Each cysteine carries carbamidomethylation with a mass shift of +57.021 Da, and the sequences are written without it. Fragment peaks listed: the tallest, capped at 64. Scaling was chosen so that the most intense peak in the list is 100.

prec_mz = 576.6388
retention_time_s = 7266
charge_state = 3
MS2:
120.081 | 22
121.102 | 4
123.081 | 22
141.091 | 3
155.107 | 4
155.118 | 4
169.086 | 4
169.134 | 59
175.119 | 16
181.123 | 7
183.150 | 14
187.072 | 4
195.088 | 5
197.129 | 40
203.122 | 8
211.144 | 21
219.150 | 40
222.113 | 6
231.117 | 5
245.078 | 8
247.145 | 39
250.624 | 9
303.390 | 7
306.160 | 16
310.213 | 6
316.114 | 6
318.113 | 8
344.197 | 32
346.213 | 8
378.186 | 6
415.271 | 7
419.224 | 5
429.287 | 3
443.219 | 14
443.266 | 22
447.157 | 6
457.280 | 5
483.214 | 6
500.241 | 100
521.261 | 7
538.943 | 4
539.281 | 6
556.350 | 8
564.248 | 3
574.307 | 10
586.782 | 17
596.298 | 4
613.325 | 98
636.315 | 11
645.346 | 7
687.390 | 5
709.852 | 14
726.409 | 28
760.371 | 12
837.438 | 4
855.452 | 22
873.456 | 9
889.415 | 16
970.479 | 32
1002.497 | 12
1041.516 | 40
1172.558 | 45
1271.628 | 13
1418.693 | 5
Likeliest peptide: IPVFVMADEILGHMR
Certainty: confident
Modified residues: none | Explained intensity: 91% | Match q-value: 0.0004 | Measured neutral mass: 1726.895 Da
Annotated peaks:
ion	m/z
y4	500.241
y5	613.325
internal-PV-CO	169.134
y10	1172.558
internal-PV	197.129
y9	1041.516
internal-VF-CO	219.150
internal-VF	247.145
y8	970.479
internal-PVF	344.197
y6	726.409
imm(F)	120.081
y7	855.452
internal-PVFV	443.266
b2	211.144
y10^2	586.782
y1	175.119
y2	306.160
a2	183.150
y3	443.219
y12^2	709.852
y11	1271.628
b9	1002.497
y11^2	636.315
internal-PVFVM	574.307
b8	873.456
y4^2	250.624
b5	556.350
internal-VFV	346.213
internal-VM-CO	203.122
internal-MAD	318.113
internal-DE	245.078
internal-PVFVMA	645.346
y9^2	521.261
y4-NH3	483.214
b3	310.213
y3^2	222.113
internal-FVM	378.186
internal-MADE	447.157
internal-ADE	316.114
y14^3 isotope	539.281
b4	457.280
y7-H2O^2	419.224
internal-VM	231.117
y12	1418.693
internal-GH	195.088
b6	687.390
y14^3	538.943
y7-H2O	837.438
internal-AD	187.072
y5-NH3	596.298
a4	429.287

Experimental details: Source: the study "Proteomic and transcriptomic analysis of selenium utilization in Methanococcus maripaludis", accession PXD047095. The sample was sourced from Methanococcus maripaludis. Sample conditions: strain: JJ (DSM 2067); genome: CP026606; material: cells; medium: McSe medium. The protease here was trypsin. The spectra come from Q Exactive, and fragmentation was by HCD.